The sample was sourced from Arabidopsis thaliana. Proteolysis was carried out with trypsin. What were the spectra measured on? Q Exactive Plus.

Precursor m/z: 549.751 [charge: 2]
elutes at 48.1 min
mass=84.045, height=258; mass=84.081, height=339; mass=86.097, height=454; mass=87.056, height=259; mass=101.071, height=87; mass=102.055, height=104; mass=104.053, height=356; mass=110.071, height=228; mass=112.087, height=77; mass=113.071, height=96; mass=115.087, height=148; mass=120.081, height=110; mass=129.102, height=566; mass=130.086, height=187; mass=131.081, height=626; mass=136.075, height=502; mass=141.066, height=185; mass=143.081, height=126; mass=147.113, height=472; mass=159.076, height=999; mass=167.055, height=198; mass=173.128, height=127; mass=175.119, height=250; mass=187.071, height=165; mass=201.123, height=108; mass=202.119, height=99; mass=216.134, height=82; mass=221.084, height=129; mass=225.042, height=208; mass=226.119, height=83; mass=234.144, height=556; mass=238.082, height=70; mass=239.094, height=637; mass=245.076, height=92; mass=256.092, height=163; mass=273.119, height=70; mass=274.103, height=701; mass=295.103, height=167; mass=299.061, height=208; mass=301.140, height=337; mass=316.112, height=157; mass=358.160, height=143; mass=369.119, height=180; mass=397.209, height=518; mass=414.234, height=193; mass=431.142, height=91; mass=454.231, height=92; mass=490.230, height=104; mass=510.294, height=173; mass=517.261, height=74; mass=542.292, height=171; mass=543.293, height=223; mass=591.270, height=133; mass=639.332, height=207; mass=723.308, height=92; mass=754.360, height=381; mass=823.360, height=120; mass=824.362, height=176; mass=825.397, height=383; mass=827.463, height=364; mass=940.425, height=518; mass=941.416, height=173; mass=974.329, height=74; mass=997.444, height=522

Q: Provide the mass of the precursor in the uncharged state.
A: Subtract 1.00728 from the m/z and multiply the result by 2: 1097.487 Da.

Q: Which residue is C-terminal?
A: The residue is lysine (K).

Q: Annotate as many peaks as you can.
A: y1 at 147.113 | y2 at 234.144 | y3 at 397.209 | y4 at 510.294 | y5 at 639.332 | y6 at 754.360 | y7 at 825.397 | y8 at 940.425 | y9 at 997.444 | b2 at 159.076 | b3 at 274.103 | y1-H2O at 129.102 | y1-NH3 at 130.086 | y2-H2O at 216.134 | b2-H2O at 141.066 | b3-H2O at 256.092 | a2 at 131.081 | internal DA at 187.071 | internal DE at 245.076 | internal ADE at 316.112 | internal DEL at 358.160 | internal DADE at 431.142 | Imm-E-H2O at 84.045 | Imm-K-NH3 at 84.081 | Imm-L/I at 86.097 | Imm-E at 102.055 | Imm-Y at 136.075

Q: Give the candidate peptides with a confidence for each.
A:
* TGDADELYSK | firm, 99%

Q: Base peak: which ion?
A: The peak at m/z 159.076 belongs to b2, i.e. the first 2 residues (TG), charge 1+.

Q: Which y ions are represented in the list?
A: y1, y2, y3, y4, y5, y6, y7, y8 and y9.

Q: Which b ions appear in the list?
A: b2 and b3.

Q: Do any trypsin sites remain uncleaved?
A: No missed sites.